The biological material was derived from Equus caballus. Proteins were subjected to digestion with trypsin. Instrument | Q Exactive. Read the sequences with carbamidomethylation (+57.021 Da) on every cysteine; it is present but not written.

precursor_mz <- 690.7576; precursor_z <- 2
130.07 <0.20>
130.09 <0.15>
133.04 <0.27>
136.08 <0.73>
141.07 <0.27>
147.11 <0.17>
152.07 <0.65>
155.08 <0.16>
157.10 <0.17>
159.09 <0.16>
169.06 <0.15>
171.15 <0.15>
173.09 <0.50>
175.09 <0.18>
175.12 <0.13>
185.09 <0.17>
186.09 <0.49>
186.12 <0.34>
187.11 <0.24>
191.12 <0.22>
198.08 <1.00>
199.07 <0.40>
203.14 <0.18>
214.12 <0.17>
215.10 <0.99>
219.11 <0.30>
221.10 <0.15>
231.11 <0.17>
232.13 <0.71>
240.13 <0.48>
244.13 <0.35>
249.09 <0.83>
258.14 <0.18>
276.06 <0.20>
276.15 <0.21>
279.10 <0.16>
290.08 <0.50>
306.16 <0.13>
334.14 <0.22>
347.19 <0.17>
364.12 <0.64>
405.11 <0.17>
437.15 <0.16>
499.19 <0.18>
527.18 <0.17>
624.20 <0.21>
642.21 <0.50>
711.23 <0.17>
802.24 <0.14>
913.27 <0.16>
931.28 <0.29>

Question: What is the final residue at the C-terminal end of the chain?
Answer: Valine (V).

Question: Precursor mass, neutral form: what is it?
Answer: 1379.501 Da. Working: subtract the proton mass 1.00728 from the m/z, then multiply by 2.

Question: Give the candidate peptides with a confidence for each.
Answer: M(+15.99)TDYDCEFANV
ID confidence: almost certain, 99%

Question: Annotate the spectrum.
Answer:
* 232.13 = y2
* 249.09 = b2
* 364.12 = b3
* 527.18 = b4
* 642.21 = b5
* 802.24 = b6
* 931.28 = b7
* 214.12 = y2-H2O
* 215.10 = y2-NH3
* 185.09 = b2-CH4SO
* 624.20 = b5-H2O
* 913.27 = b7-H2O
* 221.10 = a2
* 499.19 = a4
* 405.11 = internal DCE
* 437.15 = internal CEF
* 133.04 = immonium C(cam)
* 136.08 = immonium Y

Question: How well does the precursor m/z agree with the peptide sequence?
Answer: Using the theoretical m/z of 690.7578, one obtains an error of -0.2 ppm.

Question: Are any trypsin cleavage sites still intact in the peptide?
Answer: Count: 0.